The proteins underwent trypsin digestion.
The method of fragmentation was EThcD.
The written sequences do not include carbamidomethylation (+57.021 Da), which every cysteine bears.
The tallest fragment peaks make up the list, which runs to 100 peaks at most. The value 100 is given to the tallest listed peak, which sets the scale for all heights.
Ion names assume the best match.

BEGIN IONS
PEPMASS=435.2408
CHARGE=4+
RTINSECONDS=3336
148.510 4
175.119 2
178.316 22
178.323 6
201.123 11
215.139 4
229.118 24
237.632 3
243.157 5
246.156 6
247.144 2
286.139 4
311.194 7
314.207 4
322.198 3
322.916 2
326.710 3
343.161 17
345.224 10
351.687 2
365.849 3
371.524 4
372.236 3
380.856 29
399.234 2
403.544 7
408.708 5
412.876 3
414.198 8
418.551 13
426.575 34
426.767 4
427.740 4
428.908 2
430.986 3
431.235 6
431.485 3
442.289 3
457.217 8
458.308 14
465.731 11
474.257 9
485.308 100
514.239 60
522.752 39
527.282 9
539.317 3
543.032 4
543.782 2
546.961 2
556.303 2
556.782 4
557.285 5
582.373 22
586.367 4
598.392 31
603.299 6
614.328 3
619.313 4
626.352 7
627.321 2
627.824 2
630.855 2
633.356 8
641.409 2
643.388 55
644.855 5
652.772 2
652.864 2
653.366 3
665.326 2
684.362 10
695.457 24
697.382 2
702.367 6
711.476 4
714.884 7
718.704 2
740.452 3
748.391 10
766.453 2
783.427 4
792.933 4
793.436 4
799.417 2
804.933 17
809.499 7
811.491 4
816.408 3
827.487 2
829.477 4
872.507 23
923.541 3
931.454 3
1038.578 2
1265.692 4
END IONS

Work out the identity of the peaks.
485.308 -> y4+, 243.157 -> y4++, 598.392 -> y5+ +L, 711.476 -> y6+ +L, 372.236 -> z3+ +QIK, 582.373 -> z5+ +LP, 695.457 -> z6+ +L, 809.499 -> z7+ +N, 923.541 -> z8+ +N, 1265.692 -> z11+ +EVN, 633.356 -> z11++, 714.884 -> z12++ +Y, 792.933 -> z13++ +R, 229.118 -> b3++ +HRY, 457.217 -> b7++, 514.239 -> b8++ +N, 343.161 -> b8+++, 380.856 -> b9+++ +L, 627.321 -> b10++ +L, 418.551 -> b10+++, 311.194 -> c2+ +HR, 474.257 -> c3+ +Y, 237.632 -> c3++, 603.299 -> c4+ +E, 702.367 -> c5+ +V, 351.687 -> c5++, 816.408 -> c6+ +N, 408.708 -> c6++, 465.731 -> c7++ +N, 522.752 -> c8++ +N, 684.362 -> c11++ +LLP, 748.391 -> c12++ +Q, 804.933 -> c13++ +I, 430.986 -> precursor-NH3++++, 627.824 -> b10++ iso1, 793.436 -> z13++ iso1

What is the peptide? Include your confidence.
1) HRYEVNNNLLPQIK, 99%

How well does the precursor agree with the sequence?
That is an error of +1.1 ppm, since the calculated m/z is 435.2403.

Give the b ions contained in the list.
b3, b7, b8, b9 and b10.

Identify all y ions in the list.
y4, y5 and y6.

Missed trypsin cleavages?
Cleavage did not occur after R2; the total is 1.